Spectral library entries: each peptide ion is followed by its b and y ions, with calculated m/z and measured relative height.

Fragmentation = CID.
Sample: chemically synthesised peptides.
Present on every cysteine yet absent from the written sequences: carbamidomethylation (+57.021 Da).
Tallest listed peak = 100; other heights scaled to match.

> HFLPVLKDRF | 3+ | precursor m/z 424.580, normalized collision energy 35
143.071/1 b2^2;
161.597/1 y2^2;
166.086/50 y1;
219.111/2 y3^2;
248.139/18 b4^2;
283.158/21 y4^2;
285.135/35 b2;
297.674/5 b5^2;
322.187/24 y2;
339.700/46 y5^2;
354.216/6 b6^2;
389.235/8 y6^2;
398.219/66 b3;
418.263/21 b7^2;
437.214/60 y3;
437.761/100 y7^2;
475.777/12 b8^2;
494.303/49 y8^2;
495.271/40 b4;
565.309/95 y4;
567.837/76 y9^2;
594.340/78 b5;
678.393/53 y5;
707.424/17 b6;
777.462/4 y6;
835.519/1 b7;
874.515/10 y7

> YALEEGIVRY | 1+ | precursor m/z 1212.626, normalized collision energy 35
338.182/1 y2;
348.192/1 b3;
437.251/1 y3;
477.234/1 b4;
550.335/1 y4;
606.277/1 b5;
607.356/39 y5;
663.298/5 b6;
736.399/33 y6;
776.383/3 b7;
865.441/2 y7;
875.451/3 b8;
978.525/4 y8;
1031.552/23 b9;
1049.563/100 y9

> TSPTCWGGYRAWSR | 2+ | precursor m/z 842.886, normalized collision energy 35
262.151/5 y2;
286.140/1 b3;
387.187/1 b4;
448.230/13 y3;
476.741/7 y8^2;
519.267/29 y4;
547.218/3 b5;
569.781/11 y9^2;
619.275/3 b11^2;
649.796/10 y10^2;
675.369/4 y5;
700.320/6 y11^2;
712.314/4 b12^2;
733.297/7 b6;
748.846/100 y12^2;
792.362/16 y13^2;
895.453/5 y7;
952.475/8 y8;
1010.404/2 b9;
1138.554/10 y9;
1166.505/22 b10;
1237.542/10 b11;
1298.585/3 y10;
1399.632/2 y11;
1423.621/9 b12;
1496.685/1 y12;
1510.653/17 b13

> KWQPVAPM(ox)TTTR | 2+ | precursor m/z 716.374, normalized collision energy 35
276.167/1 y2;
315.182/12 b2;
361.679/1 y6^2;
377.214/1 y3;
397.197/3 y7^2;
443.240/13 b3;
446.731/1 y8^2;
477.747/1 b8^2;
478.262/1 y4;
495.258/9 y9^2;
528.271/1 b9^2;
540.293/1 b4;
559.287/1 y10^2;
578.795/1 b10^2;
625.297/1 y5;
629.318/1 b11^2;
639.361/3 b5;
652.327/11 y11^2;
710.398/2 b6;
722.350/9 y6;
793.387/9 y7;
892.456/3 y8;
954.487/1 b8;
989.508/100 y9;
1055.534/1 b9;
1117.567/15 y10;
1156.582/1 b10;
1257.630/1 b11;
1303.646/6 y11

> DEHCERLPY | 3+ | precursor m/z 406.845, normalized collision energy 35
182.081/61 y1;
245.077/3 b2;
271.587/2 b4^2;
279.134/22 y2;
339.184/3 y5^2;
382.136/8 b3;
392.218/21 y3;
414.159/15 b6^2;
419.200/4 y6^2;
470.701/99 b7^2;
487.729/59 y7^2;
519.227/100 b8^2;
542.166/3 b4;
548.319/3 y4;
552.251/9 y8^2;
671.209/1 b5;
677.362/1 y5;
837.392/1 y6;
940.394/2 b7

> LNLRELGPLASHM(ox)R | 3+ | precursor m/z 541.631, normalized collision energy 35
175.119/7 y1;
228.134/9 b2;
230.110/4 y3^2;
249.163/1 b4^2;
273.626/13 y4^2;
309.145/16 y5^2;
313.685/2 b5^2;
322.154/11 y2;
341.218/9 b3;
365.687/2 y6^2;
370.227/3 b6^2;
442.724/27 y8^2;
447.264/32 b8^2;
459.213/34 y3;
497.319/18 b4;
499.266/24 y9^2;
503.806/41 b9^2;
539.324/1 b10^2;
546.245/10 y4;
582.840/8 b11^2;
617.282/98 y5;
626.362/16 b5;
641.838/17 y11^2;
651.370/14 b12^2;
698.380/45 y12^2;
724.888/14 b13^2;
730.366/28 y6;
739.446/35 b6;
755.401/29 y13^2;
796.468/100 b7;
827.419/8 y7;
884.441/9 y8;
893.520/9 b8;
997.525/1 y9;
1006.604/14 b9;
1077.641/8 b10;
1164.674/3 b11